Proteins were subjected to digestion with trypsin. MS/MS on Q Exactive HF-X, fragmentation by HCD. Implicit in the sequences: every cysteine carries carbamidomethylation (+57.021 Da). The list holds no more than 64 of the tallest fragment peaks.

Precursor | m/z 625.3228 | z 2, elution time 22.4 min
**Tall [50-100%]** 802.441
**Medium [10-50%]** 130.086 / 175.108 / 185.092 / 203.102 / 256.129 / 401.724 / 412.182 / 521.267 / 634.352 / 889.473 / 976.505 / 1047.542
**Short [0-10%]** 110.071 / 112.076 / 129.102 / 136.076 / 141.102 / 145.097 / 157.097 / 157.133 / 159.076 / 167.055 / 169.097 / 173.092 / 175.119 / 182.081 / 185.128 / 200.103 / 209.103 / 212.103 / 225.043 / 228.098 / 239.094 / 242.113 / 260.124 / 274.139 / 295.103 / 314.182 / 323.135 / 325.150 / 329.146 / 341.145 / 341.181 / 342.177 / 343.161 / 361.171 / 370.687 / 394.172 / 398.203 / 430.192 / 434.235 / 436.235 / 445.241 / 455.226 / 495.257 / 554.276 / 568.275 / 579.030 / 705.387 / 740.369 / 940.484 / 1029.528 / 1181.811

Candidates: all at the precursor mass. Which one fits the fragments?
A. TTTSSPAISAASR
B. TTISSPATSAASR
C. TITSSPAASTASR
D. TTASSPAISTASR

Candidate D: TTASSPAISTASR. Match counts for b and y ions: 3 for A, 3 for B, 3 for C and 14 for D.

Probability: 0.99
Fragment matches: 141.10 (int PA-CO), 145.10 (int TA-CO), 157.13 (int AI-CO), 159.08 (int AS), 169.10 (int PA), 173.09 (int TA), 175.11 (a2), 175.12 (y1), 185.09 (b2-H2O), 185.13 (int AI), 203.10 (b2), 242.11 (int TAS-H2O), 256.13 (b3-H2O), 260.12 (int TAS), 274.14 (b3), 343.16 (b4-H2O), 361.17 (b4), 401.72 (y8(2+)), 430.19 (b5-H2O), 434.24 (y4), 436.24 (y9-H2O(2+)), 445.24 (y9(2+)), 521.27 (y5), 634.35 (y6), 705.39 (y7), 802.44 (y8), 889.47 (y9), 976.51 (y10), 1029.53 (y11-H2O), 1047.54 (y11)